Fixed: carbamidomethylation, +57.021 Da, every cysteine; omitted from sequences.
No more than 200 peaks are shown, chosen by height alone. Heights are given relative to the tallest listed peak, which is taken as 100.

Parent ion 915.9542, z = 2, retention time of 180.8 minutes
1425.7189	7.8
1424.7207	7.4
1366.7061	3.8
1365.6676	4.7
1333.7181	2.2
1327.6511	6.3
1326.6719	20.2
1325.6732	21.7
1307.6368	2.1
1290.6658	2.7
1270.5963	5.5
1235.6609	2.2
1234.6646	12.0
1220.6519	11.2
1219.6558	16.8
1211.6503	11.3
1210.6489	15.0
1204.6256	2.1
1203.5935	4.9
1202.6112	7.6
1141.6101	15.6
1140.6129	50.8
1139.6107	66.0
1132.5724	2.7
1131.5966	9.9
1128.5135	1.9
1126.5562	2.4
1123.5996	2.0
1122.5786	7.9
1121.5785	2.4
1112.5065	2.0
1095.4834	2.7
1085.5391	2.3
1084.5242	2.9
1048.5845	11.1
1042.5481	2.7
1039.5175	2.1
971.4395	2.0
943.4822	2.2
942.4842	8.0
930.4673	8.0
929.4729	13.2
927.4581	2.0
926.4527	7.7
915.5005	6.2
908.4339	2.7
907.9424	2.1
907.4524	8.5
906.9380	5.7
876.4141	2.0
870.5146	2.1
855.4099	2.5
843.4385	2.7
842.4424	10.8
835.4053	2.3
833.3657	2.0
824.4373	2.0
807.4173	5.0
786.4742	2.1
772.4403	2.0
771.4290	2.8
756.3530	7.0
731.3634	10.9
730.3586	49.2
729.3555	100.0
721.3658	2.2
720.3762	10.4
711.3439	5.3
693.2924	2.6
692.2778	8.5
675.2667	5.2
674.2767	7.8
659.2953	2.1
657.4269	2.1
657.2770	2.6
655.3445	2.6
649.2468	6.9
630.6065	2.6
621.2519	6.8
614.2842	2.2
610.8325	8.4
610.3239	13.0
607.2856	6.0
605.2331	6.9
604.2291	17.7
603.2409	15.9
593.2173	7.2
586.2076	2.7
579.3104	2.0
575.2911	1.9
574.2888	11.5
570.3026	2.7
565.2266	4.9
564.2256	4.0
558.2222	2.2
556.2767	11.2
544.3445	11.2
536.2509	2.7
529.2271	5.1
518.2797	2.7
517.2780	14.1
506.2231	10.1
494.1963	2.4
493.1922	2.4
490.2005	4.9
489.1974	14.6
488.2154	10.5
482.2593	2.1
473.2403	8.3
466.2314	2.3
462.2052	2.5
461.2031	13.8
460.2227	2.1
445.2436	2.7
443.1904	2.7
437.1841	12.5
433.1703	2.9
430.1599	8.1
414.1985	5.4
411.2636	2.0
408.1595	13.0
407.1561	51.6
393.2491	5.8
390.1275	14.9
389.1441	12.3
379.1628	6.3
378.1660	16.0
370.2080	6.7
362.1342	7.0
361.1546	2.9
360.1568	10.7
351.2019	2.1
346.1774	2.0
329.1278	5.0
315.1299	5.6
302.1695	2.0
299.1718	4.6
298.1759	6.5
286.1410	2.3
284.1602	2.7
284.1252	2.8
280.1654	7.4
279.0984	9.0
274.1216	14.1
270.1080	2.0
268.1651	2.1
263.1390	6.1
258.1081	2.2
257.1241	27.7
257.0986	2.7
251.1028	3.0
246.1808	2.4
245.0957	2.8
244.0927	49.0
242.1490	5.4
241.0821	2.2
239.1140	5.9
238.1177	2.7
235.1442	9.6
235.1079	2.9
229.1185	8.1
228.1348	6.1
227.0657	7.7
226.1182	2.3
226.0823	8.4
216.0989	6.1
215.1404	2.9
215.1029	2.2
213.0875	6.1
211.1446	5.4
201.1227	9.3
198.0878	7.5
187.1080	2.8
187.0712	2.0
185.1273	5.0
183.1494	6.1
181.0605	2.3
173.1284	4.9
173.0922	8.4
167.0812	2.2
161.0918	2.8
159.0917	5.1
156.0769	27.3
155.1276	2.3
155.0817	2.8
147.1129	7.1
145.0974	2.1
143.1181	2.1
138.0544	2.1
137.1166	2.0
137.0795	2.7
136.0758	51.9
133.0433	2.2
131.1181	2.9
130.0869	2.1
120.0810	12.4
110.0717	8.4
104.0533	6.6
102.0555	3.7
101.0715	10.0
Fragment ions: 156.0769 y1, 257.1241 y2, 370.2080 y3, 517.2780 y4, 729.3555 y6, 842.4424 y7, 929.4729 y8, 1042.5481 y9, 1139.6107 y10, 570.3026 y10++, 1210.6489 y11, 1325.6732 y12, 244.0927 b2, 407.1561 b3, 506.2231 b4, 621.2519 b5, 239.1140 y2-H2O, 711.3439 y6-H2O, 824.4373 y7-H2O, 226.0823 b2-H2O, 227.0657 b2-NH3, 389.1441 b3-H2O, 390.1275 b3-NH3, 488.2154 b4-H2O, 489.1974 b4-NH3, 603.2409 b5-H2O, 604.2291 b5-NH3, 674.2767 b6-H2O, 675.2667 b6-NH3, 971.4395 b9-H2O, 1084.5242 b10-H2O, 101.0715 a1, 216.0989 a2, 379.1628 a3, 906.9380 precursor-H2O++, 173.1284 internal LS-CO, 183.1494 internal PL-CO, 187.0712 internal DA, 187.1080 internal VD-CO, 201.1227 internal LS, 211.1446 internal PL, 213.0875 internal PD, 215.1029 internal VD, 215.1404 internal LT, 235.1442 internal YV-CO, 251.1028 internal DY-CO, 263.1390 internal YV, 279.0984 internal DY, 280.1654 internal PLS-H2O, 284.1252 internal DAP, 286.1410 internal VDA, 298.1759 internal PLS, 360.1568 internal PDF, 378.1660 internal DYV, 411.2636 internal PLSI, 473.2403 internal IPDF, 493.1922 internal DYVD, 574.2888 internal PDFLT, 110.0717 immonium H, 120.0810 immonium F, 136.0758 immonium Y, 137.0795 immonium Y isotope, 245.0957 b2 isotope, 408.1595 b3 isotope, 490.2005 b4-NH3 isotope, 518.2797 y4 isotope, 575.2911 internal PDFLT isotope, 605.2331 b5-NH3 isotope, 730.3586 y6 isotope, 731.3634 y6 2nd isotope, 843.4385 y7 isotope, 1140.6129 y10 isotope, 1141.6101 y10 2nd isotope, 1211.6503 y11 isotope, 1326.6719 y12 isotope
ID: QDYVDAPLSIPDFLTH
Confidence: 0.99
PTMs: none; Molecular formula: C84H123N19O27; Backbone bonds with an ion: 13 of 15; Taxon: Homo sapiens; Order taken from the database: Q1-D2, P11-D12

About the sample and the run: This one is from Homo sapiens. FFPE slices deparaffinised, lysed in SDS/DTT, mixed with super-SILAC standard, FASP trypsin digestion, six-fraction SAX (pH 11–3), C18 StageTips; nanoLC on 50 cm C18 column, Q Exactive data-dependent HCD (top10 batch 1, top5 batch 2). Experimental condition: material: formalin-fixed paraffin-embedded tumor tissue; clinical group: diffuse large B-cell lymphoma; mixed: patient tumor and super-SILAC cell line standard; extract: tryptic peptides, strong anion exchange fractionation. Fragmentation technique: HCD.